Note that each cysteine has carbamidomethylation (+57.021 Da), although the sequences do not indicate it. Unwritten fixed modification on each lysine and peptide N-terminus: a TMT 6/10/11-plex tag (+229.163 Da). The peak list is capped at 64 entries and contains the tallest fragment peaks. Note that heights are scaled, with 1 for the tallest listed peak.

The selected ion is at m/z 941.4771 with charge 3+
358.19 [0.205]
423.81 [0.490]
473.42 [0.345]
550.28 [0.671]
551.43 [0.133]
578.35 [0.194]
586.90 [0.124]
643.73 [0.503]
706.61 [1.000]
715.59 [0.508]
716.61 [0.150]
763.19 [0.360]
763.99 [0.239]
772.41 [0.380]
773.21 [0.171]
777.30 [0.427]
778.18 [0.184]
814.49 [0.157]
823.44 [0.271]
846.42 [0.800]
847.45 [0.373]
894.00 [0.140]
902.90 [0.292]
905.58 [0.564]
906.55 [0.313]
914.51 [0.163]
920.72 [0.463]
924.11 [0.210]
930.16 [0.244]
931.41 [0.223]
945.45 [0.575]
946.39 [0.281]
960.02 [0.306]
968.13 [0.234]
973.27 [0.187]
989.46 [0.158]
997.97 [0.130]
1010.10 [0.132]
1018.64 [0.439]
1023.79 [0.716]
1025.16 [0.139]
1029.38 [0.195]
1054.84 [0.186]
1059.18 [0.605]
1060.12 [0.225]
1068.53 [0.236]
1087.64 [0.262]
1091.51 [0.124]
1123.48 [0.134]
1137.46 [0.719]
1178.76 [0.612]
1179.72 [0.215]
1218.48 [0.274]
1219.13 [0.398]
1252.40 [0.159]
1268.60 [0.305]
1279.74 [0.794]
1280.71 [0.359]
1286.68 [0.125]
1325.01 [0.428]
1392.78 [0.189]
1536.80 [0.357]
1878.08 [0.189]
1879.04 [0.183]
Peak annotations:
b4 2+	358.19
b5 2+	423.81
b6 2+	473.42
y4	550.28
y4 isotope	551.43
b3	578.35
b9 2+	643.73
y6	706.61
b4 or b11 2+	715.59
b12 2+	772.41
y7	777.30
y7 isotope	778.18
b5	846.42
b5 isotope	847.45
b14-H2O 2+	894.00
b14 2+	902.90
y8	905.58
y8 isotope	906.55
b6	945.45
b6 isotope	946.39
y18 2+	989.46
y9	1018.64
b16 2+	1023.79
y19 2+	1054.84
b17 2+	1059.18
b18 2+	1087.64
y20 2+	1123.48
b19 2+	1137.46
y10	1178.76
y10 isotope	1179.72
b20 2+	1218.48
b21 2+ or b9-H2O	1268.60
y11	1279.74
y11 isotope	1280.71
b9	1286.68
b22 2+	1325.01
y12	1392.78
y14	1536.80
y17	1878.08
y17 isotope	1879.04
Leading candidate: YNAHMVPEDGSLTCLQAGVYVLR (near certain, 99%)
Backbone bonds with an ion: 16 of 22 | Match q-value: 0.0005 | Protein's organism: Homo sapiens | Neutral mass: 2821.409 Da

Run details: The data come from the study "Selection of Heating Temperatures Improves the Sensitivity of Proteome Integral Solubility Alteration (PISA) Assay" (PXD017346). The biological material was derived from Homo sapiens. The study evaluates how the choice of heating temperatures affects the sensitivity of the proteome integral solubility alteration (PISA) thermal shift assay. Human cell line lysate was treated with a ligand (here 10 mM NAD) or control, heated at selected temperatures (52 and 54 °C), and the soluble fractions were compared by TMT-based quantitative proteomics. Protease: trypsin. MS2 spectra: CID, acquired on Orbitrap Fusion. Fragments were measured at unit resolution, so match them within 0.5 m/z.